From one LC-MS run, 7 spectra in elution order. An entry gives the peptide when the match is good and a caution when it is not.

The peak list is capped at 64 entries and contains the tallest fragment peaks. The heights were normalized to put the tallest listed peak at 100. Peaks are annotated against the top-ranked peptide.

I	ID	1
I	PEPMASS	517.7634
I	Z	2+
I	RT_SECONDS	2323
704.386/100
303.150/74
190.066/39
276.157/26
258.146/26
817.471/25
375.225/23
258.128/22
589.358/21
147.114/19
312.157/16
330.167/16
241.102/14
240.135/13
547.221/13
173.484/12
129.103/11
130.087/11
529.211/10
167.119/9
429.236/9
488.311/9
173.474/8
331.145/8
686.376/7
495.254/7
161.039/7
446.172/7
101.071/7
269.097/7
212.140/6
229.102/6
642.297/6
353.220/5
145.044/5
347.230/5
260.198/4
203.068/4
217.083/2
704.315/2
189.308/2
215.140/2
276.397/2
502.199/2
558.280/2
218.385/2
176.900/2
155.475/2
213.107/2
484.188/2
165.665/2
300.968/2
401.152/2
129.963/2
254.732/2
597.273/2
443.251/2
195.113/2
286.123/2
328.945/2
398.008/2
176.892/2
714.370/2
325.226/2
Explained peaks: 147.114: y1, 276.157: y2, 375.225: y3, 488.311: y4, 589.358: y5, 704.386: y6, 817.471: y7, 331.145: b2, 446.172: b3, 547.221: b4, 129.103: y1-H2O, 130.087: y1-NH3, 258.146: y2-H2O, 686.376: y6-H2O, 529.211: b4-H2O, 642.297: b5-H2O, 190.066: a1, 303.150: a2, 215.140: internal-TL, 217.083: internal-DT, 312.157: internal-IDT-H2O, 330.167: internal-IDT, 429.236: internal-DTLV, 443.251: internal-IDTL
Interpretation: (cam)-C(cam)IDTLVEK
Confidence: 75%

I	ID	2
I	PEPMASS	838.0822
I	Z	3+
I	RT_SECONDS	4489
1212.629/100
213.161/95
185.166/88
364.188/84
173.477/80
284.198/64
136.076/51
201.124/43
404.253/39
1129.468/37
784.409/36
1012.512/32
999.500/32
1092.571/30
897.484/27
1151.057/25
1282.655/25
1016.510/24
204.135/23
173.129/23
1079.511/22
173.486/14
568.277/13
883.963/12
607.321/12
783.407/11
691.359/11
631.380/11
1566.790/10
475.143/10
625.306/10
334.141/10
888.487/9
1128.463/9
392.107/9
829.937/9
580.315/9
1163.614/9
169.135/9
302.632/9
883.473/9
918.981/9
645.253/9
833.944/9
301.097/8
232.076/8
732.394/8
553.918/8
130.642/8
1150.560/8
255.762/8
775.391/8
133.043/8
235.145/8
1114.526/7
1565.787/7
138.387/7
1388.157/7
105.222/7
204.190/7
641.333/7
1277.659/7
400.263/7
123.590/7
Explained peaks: 204.135: y2, 404.253: y4, 631.380: y6, 897.484: y8, 1012.512: y9, 1282.655: y12, 691.359: y13 2+, 1566.790: y15, 883.963: y17 2+, 999.500: y19 2+, 1079.511: y20 2+, 1150.560: y22 2+, 213.161: b2, 284.198: b3, 775.391: y15-NH3 2+, 1114.526: b11-NH3, 185.166: a2, 392.107: internal-AC(cam)C(cam), 133.043: imm. C(cam)
Interpretation: VLAAC(cam)C(cam)ATVGQVGNVN(deam)HENISLGK
Confidence: 98%

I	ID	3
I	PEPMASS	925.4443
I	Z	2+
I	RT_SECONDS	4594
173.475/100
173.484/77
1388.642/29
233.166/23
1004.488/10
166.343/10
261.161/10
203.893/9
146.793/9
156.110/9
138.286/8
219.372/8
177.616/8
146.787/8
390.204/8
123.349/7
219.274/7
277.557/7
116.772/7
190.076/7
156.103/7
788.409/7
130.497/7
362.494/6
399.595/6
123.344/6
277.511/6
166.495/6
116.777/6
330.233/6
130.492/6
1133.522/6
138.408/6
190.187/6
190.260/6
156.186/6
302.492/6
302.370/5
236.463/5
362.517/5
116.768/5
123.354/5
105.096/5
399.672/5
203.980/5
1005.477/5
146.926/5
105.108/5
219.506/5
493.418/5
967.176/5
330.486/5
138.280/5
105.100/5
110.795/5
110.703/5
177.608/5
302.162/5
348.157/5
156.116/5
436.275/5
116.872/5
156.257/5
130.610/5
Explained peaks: 788.409: y7, 1004.488: y9, 1133.522: y10, 1388.642: y13, 261.161: b2, 390.204: b3, 233.166: a2
Interpretation: LFEAPSAESEAAWIGDR at M+1
Confidence: 80%

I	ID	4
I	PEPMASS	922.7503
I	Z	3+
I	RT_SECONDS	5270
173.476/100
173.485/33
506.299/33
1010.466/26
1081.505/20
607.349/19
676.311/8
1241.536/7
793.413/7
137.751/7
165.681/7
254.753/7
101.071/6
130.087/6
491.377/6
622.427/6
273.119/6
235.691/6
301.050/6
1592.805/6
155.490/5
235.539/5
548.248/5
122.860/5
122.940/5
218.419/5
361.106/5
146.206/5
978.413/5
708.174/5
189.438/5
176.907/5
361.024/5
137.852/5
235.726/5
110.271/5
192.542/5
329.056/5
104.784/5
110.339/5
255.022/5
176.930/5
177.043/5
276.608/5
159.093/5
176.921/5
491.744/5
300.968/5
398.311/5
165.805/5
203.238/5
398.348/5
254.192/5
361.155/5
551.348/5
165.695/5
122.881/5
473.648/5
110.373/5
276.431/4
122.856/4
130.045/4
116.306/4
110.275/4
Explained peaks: 506.299: y4, 607.349: y5, 793.413: y7, 1010.466: y9, 1081.505: y10, 1241.536: y11, 273.119: b3, 548.248: b5, 676.311: b6, 130.087: y1-NH3, 101.071: imm. Q
Interpretation: GSQFQQPLM(ox)EFSGAC(cam)AGC(cam)GETPYVK at M+1
Confidence: 90%

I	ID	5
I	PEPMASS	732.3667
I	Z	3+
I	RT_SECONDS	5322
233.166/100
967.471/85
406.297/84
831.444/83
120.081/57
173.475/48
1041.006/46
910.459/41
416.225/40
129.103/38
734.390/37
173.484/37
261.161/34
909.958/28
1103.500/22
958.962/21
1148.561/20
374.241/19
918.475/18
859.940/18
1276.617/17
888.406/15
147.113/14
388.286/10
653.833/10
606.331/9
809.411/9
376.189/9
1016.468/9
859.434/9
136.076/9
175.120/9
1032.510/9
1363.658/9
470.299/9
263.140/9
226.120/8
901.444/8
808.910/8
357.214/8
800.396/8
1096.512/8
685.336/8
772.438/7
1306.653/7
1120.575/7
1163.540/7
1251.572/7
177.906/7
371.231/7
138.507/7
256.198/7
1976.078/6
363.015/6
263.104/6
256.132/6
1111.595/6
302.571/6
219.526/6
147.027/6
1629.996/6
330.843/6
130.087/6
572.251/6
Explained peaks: 147.113: y1, 374.241: y3, 606.331: y5, 734.390: y7, 831.444: y8, 416.225: y8 2+, 918.475: y9, 808.910: y15 2+, 859.434: y16 2+, 909.958: y17 2+, 967.471: y18 2+, 1041.006: y19 2+, 261.161: b2, 376.189: b3, 1148.561: b10, 1276.617: b11, 1363.658: b12, 129.103: y1-H2O, 130.087: y1-NH3, 357.214: y3-NH3, 901.444: y9-NH3, 800.396: y15-NH3 2+, 233.166: a2, 1120.575: a10, 226.120: internal-PGA, 263.104: internal-FD, 572.251: internal-PGATMN, 120.081: imm. F, 809.411: y15 2+ iso1, 859.940: y16 2+ iso1, 910.459: y17 2+ iso1
Interpretation: IFDTTLRDGEQSPGATMNIK at M+1
Confidence: 99%

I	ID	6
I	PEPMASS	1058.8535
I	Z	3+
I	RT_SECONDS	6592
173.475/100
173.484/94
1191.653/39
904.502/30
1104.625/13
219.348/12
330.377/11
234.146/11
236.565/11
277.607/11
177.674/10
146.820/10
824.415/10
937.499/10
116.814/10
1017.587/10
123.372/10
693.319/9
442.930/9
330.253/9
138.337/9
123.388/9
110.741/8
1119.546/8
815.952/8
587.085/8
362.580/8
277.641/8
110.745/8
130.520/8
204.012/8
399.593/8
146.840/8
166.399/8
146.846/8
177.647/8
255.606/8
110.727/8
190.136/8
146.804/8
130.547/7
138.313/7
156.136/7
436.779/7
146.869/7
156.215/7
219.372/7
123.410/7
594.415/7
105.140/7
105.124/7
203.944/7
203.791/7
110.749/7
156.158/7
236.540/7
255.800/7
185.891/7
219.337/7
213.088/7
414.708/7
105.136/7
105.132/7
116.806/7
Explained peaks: 234.146: y2, 904.502: y8, 1017.587: y9, 1104.625: y10, 1191.653: y11, 1119.546: y21 2+, 824.415: b9, 937.499: b10, 693.319: b8-H2O
Interpretation: LSPGGSPDILGN(deam)GDEITETESSIDIESLISK
Confidence: 60%

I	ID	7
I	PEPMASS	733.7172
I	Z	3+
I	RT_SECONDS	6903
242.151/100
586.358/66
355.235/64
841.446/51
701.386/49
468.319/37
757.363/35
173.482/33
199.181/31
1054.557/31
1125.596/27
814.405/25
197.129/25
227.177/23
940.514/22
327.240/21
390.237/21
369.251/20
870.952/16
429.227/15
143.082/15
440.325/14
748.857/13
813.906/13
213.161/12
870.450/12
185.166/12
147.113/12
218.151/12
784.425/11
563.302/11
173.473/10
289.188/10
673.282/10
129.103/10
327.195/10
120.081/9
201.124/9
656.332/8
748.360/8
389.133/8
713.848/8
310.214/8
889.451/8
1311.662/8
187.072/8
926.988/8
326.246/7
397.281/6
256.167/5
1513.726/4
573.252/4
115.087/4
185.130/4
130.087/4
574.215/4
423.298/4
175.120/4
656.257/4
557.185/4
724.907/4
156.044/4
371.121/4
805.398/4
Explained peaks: none
Interpretation: no confident match

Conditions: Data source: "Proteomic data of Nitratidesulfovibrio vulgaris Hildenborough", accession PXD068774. Origin (species): Nitratidesulfovibrio vulgaris str. Hildenborough. Recorded for this sample: strain: Hildenborough DSM 644; material: whole cell pellet; treatment: no sulfamethoxazole; dose: 0 µM; medium: hydrogen, acetate, sulfate; time: day 31, late stationary phase; extract: tryptic digest of crude extract. Proteins were digested with trypsin. Tandem mass spectra were obtained on Orbitrap Fusion by means of HCD fragmentation.